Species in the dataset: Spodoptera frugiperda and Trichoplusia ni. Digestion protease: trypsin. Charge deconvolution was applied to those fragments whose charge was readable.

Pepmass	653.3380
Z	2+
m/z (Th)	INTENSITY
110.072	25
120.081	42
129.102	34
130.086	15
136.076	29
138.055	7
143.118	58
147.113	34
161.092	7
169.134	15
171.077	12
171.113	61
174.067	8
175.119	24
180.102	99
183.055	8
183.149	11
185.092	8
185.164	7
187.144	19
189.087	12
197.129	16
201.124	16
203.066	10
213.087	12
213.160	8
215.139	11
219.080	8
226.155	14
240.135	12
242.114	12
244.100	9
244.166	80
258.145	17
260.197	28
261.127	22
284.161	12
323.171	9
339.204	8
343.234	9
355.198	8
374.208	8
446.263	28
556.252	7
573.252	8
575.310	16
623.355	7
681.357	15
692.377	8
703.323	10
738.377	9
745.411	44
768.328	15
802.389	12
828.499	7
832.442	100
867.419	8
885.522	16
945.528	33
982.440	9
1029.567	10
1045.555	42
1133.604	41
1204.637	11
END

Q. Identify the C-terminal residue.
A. The residue is lysine (K).

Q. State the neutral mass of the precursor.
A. M = (m/z − 1.00728) × 2 = 1304.661 Da.

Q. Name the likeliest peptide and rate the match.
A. LM[Oxidation]C[Carbamidomethyl]GPLQFVPK
Probability correct: 99%

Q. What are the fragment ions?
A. 120.081 Imm-F | 129.102 y1-H2O | 130.086 y1-NH3 | 147.113 y1 | 197.129 b2-CH4SO | 226.155 y2-H2O | 244.166 y2 | 261.127 b2 | 339.204 int. PLQ | 343.234 y3 | 828.499 y7 | 885.522 y8 | 1045.555 y9